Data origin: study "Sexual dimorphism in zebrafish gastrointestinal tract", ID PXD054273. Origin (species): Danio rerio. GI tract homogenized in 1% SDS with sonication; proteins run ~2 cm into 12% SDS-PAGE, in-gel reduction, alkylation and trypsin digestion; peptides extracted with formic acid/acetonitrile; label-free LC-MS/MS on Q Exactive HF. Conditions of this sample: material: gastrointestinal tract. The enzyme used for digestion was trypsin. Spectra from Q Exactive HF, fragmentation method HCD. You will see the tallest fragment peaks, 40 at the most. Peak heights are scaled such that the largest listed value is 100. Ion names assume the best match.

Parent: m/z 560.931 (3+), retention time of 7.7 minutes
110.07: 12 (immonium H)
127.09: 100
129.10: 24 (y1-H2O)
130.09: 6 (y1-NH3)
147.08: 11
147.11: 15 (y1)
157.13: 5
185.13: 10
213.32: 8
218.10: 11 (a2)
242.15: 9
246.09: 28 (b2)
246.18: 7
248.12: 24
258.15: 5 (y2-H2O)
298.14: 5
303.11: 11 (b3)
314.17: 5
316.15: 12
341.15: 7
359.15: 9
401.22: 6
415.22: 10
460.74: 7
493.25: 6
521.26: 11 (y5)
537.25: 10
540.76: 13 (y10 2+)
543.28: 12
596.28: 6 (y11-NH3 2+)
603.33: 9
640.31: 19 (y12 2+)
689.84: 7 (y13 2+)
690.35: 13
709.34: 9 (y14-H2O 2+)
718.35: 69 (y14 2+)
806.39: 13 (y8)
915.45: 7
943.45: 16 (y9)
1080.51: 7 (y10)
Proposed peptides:
- [Carbamyl]-AMGVAQHHDAVSGTEK	0.75
Measured neutral mass: 1679.771 Da